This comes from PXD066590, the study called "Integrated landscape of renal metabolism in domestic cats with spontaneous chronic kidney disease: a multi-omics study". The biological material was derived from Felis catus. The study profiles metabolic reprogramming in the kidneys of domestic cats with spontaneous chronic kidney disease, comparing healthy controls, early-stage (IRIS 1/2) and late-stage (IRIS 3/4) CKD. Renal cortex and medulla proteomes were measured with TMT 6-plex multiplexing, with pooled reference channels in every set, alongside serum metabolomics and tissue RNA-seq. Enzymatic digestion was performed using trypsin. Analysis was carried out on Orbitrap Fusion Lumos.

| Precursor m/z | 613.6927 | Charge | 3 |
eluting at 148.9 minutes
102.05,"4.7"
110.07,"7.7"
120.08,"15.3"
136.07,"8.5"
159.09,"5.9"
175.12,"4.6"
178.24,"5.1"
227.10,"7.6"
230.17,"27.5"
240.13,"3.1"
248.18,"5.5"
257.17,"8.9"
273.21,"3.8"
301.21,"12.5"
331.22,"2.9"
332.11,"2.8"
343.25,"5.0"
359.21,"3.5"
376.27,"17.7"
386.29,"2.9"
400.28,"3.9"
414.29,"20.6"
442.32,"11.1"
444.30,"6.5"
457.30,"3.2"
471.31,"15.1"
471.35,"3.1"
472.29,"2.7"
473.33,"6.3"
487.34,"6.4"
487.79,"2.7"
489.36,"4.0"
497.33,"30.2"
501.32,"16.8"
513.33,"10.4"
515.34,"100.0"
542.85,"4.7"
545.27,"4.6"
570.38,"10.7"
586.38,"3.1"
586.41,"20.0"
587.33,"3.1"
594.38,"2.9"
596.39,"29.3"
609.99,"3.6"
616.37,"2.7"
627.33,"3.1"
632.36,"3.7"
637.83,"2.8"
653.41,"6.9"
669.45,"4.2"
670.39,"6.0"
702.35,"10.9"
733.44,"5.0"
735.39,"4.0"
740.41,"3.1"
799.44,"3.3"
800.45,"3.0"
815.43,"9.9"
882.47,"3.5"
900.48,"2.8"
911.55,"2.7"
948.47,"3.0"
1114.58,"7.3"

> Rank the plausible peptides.
1. (tmt)-EIDDLIGELVHK(tmt) (0.99)

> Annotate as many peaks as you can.
102.05 → imm E
110.07 → imm H
230.17 → intact tag
257.17 → y2 2+
331.22 → a1
359.21 → b1
376.27 → y1
444.30 → a2
472.29 → b2
513.33 → y2
587.33 → b3
702.35 → b4
815.43 → b5
911.55 → y6
1114.58 → b8

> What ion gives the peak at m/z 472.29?
The ion at m/z 472.29 is b2, corresponding to the first 2 residues (EI), charge 1+.

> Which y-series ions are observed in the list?
y1, y2 and y6.

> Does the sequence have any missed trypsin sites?
Zero.

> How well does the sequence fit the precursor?
The theoretical m/z is 613.6924, which gives an error of +0.4 ppm.